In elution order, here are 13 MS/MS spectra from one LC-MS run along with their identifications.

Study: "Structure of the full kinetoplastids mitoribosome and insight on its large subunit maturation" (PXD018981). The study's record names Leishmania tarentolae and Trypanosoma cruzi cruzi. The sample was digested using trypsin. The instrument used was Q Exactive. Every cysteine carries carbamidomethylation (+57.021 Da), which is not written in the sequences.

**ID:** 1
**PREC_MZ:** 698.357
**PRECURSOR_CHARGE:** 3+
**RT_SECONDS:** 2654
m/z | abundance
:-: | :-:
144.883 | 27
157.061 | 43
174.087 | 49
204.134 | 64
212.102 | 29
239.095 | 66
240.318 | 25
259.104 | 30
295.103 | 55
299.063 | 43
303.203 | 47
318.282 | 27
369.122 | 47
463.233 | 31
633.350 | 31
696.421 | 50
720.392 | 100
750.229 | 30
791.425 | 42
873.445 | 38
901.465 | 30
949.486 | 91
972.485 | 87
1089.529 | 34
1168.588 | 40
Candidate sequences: {"NSGATRVNTATAGTASSGSVVGK": "90%"}
Modifications: none
Backbone bonds with an ion: 9 of 22
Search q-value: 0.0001
Precursor neutral mass: 2092.049 Da
Assignments: y2 = 204.134, y3 = 303.203, y7 = 633.350, y8 = 720.392, y9 = 791.425, y11 = 949.486, b3 = 259.104, b9 = 901.465, b10 = 972.485, y19-H2O++ = 873.445, a2 = 174.087

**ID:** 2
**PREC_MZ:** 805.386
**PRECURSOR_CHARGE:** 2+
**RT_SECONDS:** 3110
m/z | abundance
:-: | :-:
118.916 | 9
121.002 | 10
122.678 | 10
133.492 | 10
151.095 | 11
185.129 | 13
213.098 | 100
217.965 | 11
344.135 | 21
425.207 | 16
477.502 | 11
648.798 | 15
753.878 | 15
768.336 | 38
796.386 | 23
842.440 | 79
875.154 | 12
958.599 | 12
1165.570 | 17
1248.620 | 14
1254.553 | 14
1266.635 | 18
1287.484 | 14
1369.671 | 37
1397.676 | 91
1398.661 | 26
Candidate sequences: {"IAEAARTEPPETMHG": "90%"}
Modifications: none
Backbone bonds with an ion: 5 of 14
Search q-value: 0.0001
Precursor neutral mass: 1608.757 Da
Assignments: y2 = 213.098, y3 = 344.135, y7 = 768.336, y12++ = 648.798, b2 = 185.129, b8 = 842.440, b12 = 1266.635, b13 = 1397.676, b12-H2O = 1248.620, a13 = 1369.671, parent-H2O++ = 796.386, TEPP internal = 425.207

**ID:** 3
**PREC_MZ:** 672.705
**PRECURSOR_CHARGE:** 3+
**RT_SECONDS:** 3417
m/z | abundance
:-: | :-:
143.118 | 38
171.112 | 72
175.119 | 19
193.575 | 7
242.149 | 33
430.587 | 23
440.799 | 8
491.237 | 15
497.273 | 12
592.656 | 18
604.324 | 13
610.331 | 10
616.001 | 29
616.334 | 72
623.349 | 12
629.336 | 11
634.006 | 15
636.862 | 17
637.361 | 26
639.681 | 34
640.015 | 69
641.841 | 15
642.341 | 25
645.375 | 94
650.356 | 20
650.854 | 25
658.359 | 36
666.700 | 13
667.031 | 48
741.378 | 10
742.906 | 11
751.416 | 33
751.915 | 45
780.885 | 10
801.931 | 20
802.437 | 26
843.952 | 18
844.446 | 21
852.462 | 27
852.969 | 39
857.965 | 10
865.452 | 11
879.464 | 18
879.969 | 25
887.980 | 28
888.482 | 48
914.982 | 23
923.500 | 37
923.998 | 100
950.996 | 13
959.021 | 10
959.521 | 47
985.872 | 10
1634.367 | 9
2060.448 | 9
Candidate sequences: {"VAAATTPDKPRREFTSLR": "99%"}
Modifications: none
Backbone bonds with an ion: 9 of 17
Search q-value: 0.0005
Precursor neutral mass: 2015.093 Da
Assignments: y1 = 175.119, y5 = 623.349, y10++ = 645.375, y12++ = 751.416, y13++ = 801.931, y14++ = 852.462, y15++ = 887.980, y16++ = 923.500, y16+++ = 616.001, y17++ = 959.021, y17+++ = 639.681, b2 = 171.112, b3 = 242.149, y10-NH3++ = 636.862, y12-NH3++ = 742.906, y14-NH3++ = 843.952, y15-NH3++ = 879.464, y16-NH3++ = 914.982, b6-H2O = 497.273, a2 = 143.118, parent-H2O+++ = 666.700, parent-NH3+++ = 667.031, y10-NH3++ isotope = 637.361, y17+++ isotope = 640.015, y12++ isotope = 751.915, y13++ isotope = 802.437, y14-NH3++ isotope = 844.446, y14++ isotope = 852.969, y15-NH3++ isotope = 879.969, y15++ isotope = 888.482

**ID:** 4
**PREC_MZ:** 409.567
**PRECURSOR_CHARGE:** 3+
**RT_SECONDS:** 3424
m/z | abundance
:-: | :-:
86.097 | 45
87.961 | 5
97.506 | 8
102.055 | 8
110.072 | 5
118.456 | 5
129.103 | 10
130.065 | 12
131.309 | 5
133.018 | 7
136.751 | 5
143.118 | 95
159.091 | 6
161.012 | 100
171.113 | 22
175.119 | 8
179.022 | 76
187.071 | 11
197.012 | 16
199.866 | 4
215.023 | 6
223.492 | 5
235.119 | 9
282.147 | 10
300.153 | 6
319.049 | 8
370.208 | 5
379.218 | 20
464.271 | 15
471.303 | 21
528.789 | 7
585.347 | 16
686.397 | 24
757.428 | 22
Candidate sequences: {"GLEGLATNPAKR": "99%"}
Modifications: none
Backbone bonds with an ion: 7 of 11
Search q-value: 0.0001
Precursor neutral mass: 1225.679 Da
Assignments: y1 = 175.119, y4 = 471.303, y5 = 585.347, y6 = 686.397, y7 = 757.428, y7++ = 379.218, y9++ = 464.271, y10++ = 528.789, b2 = 171.113, b3 = 300.153, y7-H2O++ = 370.208, b3-H2O = 282.147, a2 = 143.118, EG internal = 187.071, immonium L/I = 86.097, immonium E = 102.055

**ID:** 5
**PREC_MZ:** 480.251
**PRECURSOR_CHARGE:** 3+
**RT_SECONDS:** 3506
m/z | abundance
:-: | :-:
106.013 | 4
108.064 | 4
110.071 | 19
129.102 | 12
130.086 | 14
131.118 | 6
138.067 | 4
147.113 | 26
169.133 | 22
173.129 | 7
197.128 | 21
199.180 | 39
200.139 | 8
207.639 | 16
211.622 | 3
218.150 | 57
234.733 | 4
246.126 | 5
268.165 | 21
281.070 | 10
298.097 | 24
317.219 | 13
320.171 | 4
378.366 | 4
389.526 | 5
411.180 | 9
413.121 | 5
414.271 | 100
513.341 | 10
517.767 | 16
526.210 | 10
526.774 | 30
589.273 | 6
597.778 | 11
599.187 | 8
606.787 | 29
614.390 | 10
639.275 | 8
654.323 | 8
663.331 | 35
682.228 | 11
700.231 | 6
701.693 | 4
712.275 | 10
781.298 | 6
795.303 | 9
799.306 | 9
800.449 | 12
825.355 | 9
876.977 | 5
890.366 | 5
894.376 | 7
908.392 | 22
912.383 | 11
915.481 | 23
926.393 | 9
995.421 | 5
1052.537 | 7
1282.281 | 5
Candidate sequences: {"KCSFGSSATVGLPK": "90%"}
Modifications: only the fixed ones
Backbone bonds with an ion: 4 of 13
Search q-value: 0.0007
Precursor neutral mass: 1437.731 Da
Assignments: y1 = 147.113, y4 = 414.271, y4++ = 207.639, y5 = 513.341, y6 = 614.390, b8 = 825.355, y1-H2O = 129.102, y1-NH3 = 130.086, b9-H2O = 908.392, GLP internal = 268.165

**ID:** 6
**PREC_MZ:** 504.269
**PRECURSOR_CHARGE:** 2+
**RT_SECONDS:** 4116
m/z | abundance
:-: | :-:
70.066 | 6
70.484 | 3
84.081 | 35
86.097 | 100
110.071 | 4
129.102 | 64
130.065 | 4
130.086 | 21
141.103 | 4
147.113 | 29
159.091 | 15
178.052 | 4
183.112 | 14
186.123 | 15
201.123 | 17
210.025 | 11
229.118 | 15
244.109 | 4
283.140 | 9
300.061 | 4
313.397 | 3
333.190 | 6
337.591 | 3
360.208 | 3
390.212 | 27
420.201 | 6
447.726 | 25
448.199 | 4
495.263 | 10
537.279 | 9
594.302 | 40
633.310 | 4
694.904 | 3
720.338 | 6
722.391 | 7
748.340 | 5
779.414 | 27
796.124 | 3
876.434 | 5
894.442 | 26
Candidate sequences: {"LDGKGFGWK": "99%"}
Modifications: none
Backbone bonds with an ion: 8 of 8
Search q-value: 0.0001
Precursor neutral mass: 1006.523 Da
Assignments: y1 = 147.113, y2 = 333.190, y3 = 390.212, y4 = 537.279, y5 = 594.302, y6 = 722.391, y7 = 779.414, y8 = 894.442, y8++ = 447.726, b2 = 229.118, y1-H2O = 129.102, y1-NH3 = 130.086, y8-H2O = 876.434, a2 = 201.123, parent-H2O++ = 495.263, GK internal = 186.123, GW internal = 244.109, GFGW internal = 448.199, immonium K-NH3 = 84.081, immonium L/I = 86.097, immonium W = 159.091

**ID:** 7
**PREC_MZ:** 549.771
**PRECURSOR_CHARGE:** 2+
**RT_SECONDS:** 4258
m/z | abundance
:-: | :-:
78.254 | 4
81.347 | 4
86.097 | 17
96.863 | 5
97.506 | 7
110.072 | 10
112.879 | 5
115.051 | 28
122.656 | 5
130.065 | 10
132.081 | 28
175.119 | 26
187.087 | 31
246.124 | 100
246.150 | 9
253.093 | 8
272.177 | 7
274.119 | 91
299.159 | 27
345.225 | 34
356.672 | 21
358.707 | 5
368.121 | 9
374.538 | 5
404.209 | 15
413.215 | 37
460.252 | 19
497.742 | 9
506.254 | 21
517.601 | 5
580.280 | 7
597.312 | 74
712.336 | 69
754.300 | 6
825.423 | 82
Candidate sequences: {"SWLDHDVAR": "99%"}
Modifications: none
Backbone bonds with an ion: 7 of 8
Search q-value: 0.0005
Precursor neutral mass: 1097.527 Da
Assignments: y1 = 175.119, y3 = 345.225, y4 = 460.252, y5 = 597.312, y5++ = 299.159, y6 = 712.336, y6++ = 356.672, y7 = 825.423, y7++ = 413.215, y8++ = 506.254, b2 = 274.119, y5-NH3 = 580.280, y7-H2O++ = 404.209, y8-NH3++ = 497.742, a2 = 246.124, DH internal = 253.093, DHD internal = 368.121, immonium L/I = 86.097, immonium H = 110.072

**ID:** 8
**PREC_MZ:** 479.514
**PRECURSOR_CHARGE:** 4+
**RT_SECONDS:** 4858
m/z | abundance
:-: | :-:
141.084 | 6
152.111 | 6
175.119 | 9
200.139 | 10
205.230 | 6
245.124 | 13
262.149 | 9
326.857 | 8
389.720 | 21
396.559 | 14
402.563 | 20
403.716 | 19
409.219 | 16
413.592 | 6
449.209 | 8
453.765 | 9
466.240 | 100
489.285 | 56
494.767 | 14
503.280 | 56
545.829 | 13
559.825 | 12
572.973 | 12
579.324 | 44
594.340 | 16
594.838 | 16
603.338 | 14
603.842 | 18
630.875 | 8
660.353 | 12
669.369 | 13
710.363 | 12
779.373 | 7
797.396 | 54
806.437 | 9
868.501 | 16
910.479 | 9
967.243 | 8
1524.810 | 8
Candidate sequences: {"AKVERVGQHISMIGFSR": "99%"}
Modifications: none
Backbone bonds with an ion: 10 of 16
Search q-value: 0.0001
Precursor neutral mass: 1914.027 Da
Assignments: y1 = 175.119, y2 = 262.149, y3 = 409.219, y4 = 466.240, y5 = 579.324, y6 = 710.363, y7 = 797.396, y8 = 910.479, b2 = 200.139, b8 = 868.501, b9++ = 503.280, b10++ = 559.825, b11++ = 603.338, b11+++ = 402.563, y2-NH3 = 245.124, y4-NH3 = 449.209, b9-NH3++ = 494.767, b11-H2O++ = 594.340, b12-NH3++ = 660.353, b11-H2O++ isotope = 594.838, b11++ isotope = 603.842

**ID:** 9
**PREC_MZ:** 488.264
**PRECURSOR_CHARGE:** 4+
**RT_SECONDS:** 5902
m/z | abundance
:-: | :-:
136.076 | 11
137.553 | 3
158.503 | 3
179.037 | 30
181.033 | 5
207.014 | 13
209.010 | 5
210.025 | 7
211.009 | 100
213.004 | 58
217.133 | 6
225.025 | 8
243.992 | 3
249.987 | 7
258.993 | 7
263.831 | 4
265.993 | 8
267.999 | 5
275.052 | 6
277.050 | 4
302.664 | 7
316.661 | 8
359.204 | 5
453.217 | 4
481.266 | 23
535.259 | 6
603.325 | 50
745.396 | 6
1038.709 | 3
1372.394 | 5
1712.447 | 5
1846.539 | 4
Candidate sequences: {"YNRTPLPFPAREIYGR": "90%"}
Modifications: none
Backbone bonds with an ion: 4 of 15
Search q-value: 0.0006
Precursor neutral mass: 1949.027 Da
Assignments: y8++ = 481.266, y10++ = 603.325, b4 = 535.259, b5++ = 316.661, b6 = 745.396, immonium Y = 136.076

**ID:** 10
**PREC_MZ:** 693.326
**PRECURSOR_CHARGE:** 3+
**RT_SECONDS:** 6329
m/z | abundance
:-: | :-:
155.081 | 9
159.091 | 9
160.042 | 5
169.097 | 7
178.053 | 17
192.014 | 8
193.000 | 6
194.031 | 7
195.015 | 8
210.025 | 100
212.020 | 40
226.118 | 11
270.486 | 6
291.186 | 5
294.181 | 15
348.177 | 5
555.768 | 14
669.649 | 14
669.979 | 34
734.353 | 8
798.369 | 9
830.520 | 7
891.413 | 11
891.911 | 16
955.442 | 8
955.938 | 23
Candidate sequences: {"APGAWQLEDERSMSPEFK": "90%"}
Modifications: none
Backbone bonds with an ion: 8 of 17
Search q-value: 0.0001
Precursor neutral mass: 2076.956 Da
Assignments: y2 = 294.181, y9++ = 555.768, y12++ = 734.353, y13++ = 798.369, y14++ = 891.413, y16++ = 955.442, y17+++ = 669.649, b2 = 169.097, b3 = 226.118, immonium W = 159.091, y14++ isotope = 891.911

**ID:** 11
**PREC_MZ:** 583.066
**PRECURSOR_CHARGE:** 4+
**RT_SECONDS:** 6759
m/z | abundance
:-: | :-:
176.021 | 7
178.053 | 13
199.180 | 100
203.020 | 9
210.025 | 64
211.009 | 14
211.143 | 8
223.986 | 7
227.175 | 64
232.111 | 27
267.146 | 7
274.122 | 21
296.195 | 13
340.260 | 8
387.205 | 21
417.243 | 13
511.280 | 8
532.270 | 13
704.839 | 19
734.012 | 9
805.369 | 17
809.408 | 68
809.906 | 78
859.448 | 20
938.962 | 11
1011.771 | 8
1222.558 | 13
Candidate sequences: {"LLLLCVPLGKDSSKGTDDLER": "90%"}
Modifications: only the fixed ones
Backbone bonds with an ion: 8 of 20
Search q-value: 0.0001
Precursor neutral mass: 2328.235 Da
Assignments: y3 = 417.243, y4 = 532.270, y7 = 805.369, y11 = 1222.558, y15++ = 809.408, y17++ = 938.962, b2 = 227.175, b3 = 340.260, a2 = 199.180, PL internal = 211.143, LC internal = 274.122, LLC internal = 387.205, y15++ isotope = 809.906

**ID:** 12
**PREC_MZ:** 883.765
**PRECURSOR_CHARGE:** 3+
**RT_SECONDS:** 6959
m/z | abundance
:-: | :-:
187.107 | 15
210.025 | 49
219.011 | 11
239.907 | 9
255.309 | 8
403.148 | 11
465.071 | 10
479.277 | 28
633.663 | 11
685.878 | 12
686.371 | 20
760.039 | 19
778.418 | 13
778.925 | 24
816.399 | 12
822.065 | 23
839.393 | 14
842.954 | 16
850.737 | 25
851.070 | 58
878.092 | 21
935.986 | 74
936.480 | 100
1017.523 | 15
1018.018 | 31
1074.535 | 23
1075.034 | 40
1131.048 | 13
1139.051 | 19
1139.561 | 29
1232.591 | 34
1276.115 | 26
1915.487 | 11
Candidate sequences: {"VSGEENYGEEGKGLQDAEALLRER": "90%"}
Modifications: none
Backbone bonds with an ion: 10 of 23
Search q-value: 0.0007
Precursor neutral mass: 2648.273 Da
Assignments: y8++ = 479.277, y12++ = 685.878, y14++ = 778.418, y15++ = 842.954, y17++ = 935.986, y18++ = 1017.523, y19++ = 1074.535, y20++ = 1139.051, y23+++ = 850.737, b2 = 187.107, parent-NH3+++ = 878.092, SGEE internal = 403.148, y14++ isotope = 778.925, y23+++ isotope = 851.070, y17++ isotope = 936.480, y18++ isotope = 1018.018, y19++ isotope = 1075.034, y20++ isotope = 1139.561

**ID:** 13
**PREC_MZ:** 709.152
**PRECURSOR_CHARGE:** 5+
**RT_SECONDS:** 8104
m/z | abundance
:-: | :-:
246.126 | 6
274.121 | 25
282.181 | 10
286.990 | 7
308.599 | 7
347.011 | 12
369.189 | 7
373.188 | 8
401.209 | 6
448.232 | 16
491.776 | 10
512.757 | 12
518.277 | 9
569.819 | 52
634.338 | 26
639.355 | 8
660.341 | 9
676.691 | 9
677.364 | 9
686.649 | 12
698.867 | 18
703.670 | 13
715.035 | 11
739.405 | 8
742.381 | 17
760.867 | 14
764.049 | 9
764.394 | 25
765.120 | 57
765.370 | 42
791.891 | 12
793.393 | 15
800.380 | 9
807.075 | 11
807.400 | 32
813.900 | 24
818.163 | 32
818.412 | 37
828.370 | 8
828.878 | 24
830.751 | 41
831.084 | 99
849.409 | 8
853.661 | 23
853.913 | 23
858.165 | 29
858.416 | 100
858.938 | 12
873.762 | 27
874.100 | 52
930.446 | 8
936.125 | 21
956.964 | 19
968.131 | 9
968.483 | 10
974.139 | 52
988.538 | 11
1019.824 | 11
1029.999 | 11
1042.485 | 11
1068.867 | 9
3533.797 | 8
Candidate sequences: {"LCVLHNWEAEFDRLAGFSEEGVSRPQLPER": "99%"}
Modifications: only the fixed ones
Backbone bonds with an ion: 16 of 29
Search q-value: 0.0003
Precursor neutral mass: 3540.724 Da
Assignments: y3 = 401.209, y6 = 739.405, y8++ = 491.776, y10++ = 569.819, y11++ = 634.338, y12++ = 698.867, y13++ = 742.381, y18+++ = 676.691, y19+++ = 715.035, y20+++ = 764.049, y21+++ = 807.075, y22+++ = 830.751, y23+++ = 873.762, b2 = 274.121, b3 = 373.188, b6++ = 369.189, b17++ = 1029.999, y14-NH3++ = 807.400, a2 = 246.126, y22+++ isotope = 831.084, y23+++ isotope = 874.100